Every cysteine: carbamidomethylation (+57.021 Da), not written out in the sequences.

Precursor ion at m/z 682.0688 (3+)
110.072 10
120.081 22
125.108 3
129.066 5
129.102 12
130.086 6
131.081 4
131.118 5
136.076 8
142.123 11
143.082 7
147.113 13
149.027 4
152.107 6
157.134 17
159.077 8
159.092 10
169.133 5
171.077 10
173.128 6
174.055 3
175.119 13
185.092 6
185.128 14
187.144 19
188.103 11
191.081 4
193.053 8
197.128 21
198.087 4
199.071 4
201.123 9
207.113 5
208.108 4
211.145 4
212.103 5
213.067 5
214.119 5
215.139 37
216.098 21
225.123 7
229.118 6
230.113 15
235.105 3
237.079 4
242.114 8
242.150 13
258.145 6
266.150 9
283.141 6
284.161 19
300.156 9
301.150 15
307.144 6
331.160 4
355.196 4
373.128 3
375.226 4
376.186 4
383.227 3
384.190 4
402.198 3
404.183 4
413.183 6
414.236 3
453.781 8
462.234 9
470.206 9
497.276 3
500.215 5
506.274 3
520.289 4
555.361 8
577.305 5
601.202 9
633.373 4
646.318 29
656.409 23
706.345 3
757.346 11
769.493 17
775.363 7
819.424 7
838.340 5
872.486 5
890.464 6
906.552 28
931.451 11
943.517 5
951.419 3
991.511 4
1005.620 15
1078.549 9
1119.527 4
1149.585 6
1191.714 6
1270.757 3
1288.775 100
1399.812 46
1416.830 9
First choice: LTSAAAIQPSVVHITGPLIR 99%
PTMs: none; Molecular formula: C92H158N26O26; Matched intensity: 53%; Bond coverage: 10 of 19; Order taken from the database: L1-T2, S3-I7, S10-V11, G16-I19
Annotation:
  1288.775 y12
  1399.812 y13-NH3
  215.139 b2
  906.552 y8
  656.409 y6
  197.128 b2-H2O
  284.161 b3-H2O
  187.144 a2
  769.493 y7
  157.134 internal-AI-CO
  1005.620 y9
  230.113 internal-SAA
  301.150 internal-SAAA
  185.128 internal-AI
  175.119 y1
  242.150 internal-IQ
  110.072 immonium H
  1416.830 y13
  159.077 internal-SA
  555.361 y5
  453.781 y8^2
  143.082 internal-AA
  185.092 internal-PS
  1191.714 y11
  214.119 internal-AAA
  212.103 internal-SAA-H2O
  355.196 b4-H2O
  520.289 internal-PSVVH
  331.160 internal-TSAA
  633.373 internal-PSVVHI
  211.145 internal-PL
  131.081 internal-SA-CO
  383.227 internal-PSVV
  1270.757 y12-H2O
  497.276 b6-H2O

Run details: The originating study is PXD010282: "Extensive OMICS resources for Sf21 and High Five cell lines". Species in the dataset: Spodoptera frugiperda and Trichoplusia ni. For digestion, trypsin was used. Processing: isotope clusters collapsed and converted to charge 1; other peaks left as measured.